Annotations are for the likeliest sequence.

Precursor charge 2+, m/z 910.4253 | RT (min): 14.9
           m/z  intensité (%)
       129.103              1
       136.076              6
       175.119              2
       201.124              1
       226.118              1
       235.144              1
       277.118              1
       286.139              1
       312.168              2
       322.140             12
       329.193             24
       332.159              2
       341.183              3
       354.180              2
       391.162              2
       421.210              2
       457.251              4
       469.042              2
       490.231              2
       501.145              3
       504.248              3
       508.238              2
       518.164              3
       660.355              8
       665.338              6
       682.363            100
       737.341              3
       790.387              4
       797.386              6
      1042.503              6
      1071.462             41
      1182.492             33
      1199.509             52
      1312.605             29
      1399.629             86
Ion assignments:
ion	m/z
Imm-Y	136.076
y1	175.119
SI internal	201.124
PQ internal	226.118
y3-NH3	312.168
b3	322.140
y3	329.193
PQQ internal	354.180
b4	421.210
y4	457.251
b5-H2O	490.231
b5	508.238
QC[Carbamidomethyl]ND internal	518.164
y6-NH3	665.338
y6	682.363
y7	797.386
y9	1071.462
y10-NH3	1182.492
y11	1312.605
y12	1399.629
Sequence: SAYVSIQC[Carbamidomethyl]NDPQQPGR, 99%
Molecular formula: C75H118N24O27S
Calculated monoisotopic mass: 1818.8319 Da
Precursor mass error: +2.3 ppm
Intensity explained: 80%
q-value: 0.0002

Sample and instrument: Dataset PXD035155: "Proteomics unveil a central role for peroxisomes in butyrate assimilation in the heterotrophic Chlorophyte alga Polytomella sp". The sample was taken from Polytomella sp. SAG 198.80. Experimental condition: strain: SAG 198.80; material: cells; medium: HAP medium with acetate (1 gC/L); time: exponential growth phase. Protease: trypsin. Acquired on Q Exactive HF.